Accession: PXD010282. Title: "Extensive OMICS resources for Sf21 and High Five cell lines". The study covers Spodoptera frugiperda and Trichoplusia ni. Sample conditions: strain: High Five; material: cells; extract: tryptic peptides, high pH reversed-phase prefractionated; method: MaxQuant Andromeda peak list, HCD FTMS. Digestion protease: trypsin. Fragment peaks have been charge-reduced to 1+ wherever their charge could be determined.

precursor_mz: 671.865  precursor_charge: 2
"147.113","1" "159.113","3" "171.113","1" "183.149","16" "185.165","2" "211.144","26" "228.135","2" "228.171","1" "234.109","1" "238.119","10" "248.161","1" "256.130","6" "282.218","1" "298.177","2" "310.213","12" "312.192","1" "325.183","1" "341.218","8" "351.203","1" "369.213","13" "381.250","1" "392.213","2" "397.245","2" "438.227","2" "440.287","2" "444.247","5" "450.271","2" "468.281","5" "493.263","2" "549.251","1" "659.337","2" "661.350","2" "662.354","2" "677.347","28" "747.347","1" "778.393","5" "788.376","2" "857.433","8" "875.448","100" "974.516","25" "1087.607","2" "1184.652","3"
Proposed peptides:
1. ASPIVPTPSTSTGK 99%
Modifications: none; Formula: C58H99N15O21; Monoisotopic mass: 1341.7140 Da; Intensity explained: 92%; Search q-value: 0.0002; Measured neutral mass: 1341.715 Da; Residues the ladder does not order: A1-S2, P8-S9, S11-G13
Assigned peaks: 147.113 [y1]; 392.213 [y4]; 493.263 [y5]; 677.347 [y7]; 778.393 [y8]; 875.448 [y9]; 438.227 [y9^2]; 974.516 [y10]; 1087.607 [y11]; 1184.652 [y12]; 256.130 [b3]; 369.213 [b4]; 468.281 [b5]; 659.337 [y7-H2O]; 857.433 [y9-H2O]; 238.119 [b3-H2O]; 351.203 [b4-H2O]; 450.271 [b5-H2O]; 228.135 [a3]; 341.218 [a4]; 440.287 [a5]; 183.149 [internal-PI-CO]; 211.144 [internal-PI]; 298.177 [internal-SPI]; 310.213 [internal-PIV]; 397.245 [internal-SPIV]